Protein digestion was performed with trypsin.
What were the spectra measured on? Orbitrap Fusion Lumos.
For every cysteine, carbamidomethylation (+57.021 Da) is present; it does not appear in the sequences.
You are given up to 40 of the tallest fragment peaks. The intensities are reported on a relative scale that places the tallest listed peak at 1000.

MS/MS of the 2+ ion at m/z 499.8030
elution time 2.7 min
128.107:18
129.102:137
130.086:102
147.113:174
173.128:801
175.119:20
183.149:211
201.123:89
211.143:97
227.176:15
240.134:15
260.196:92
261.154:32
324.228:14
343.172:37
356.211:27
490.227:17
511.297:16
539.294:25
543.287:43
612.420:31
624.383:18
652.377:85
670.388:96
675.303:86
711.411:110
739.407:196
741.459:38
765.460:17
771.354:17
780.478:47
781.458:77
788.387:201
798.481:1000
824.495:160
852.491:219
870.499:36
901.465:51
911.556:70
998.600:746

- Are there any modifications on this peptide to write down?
  No.

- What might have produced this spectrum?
  SIGERPVLK
Probability: 99%

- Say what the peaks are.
  - 147.113: y1
- 260.196: y2
- 612.420: y5
- 741.459: y6
- 798.481: y7
- 911.556: y8
- 201.123: b2
- 543.287: b5
- 739.407: b7
- 852.491: b8
- 129.102: y1-H2O
- 130.086: y1-NH3
- 781.458: y7-NH3
- 240.134: b3-H2O
- 173.128: a2
- 711.411: a7
- 824.495: a8
- 998.600: precursor
- 343.172: int. GER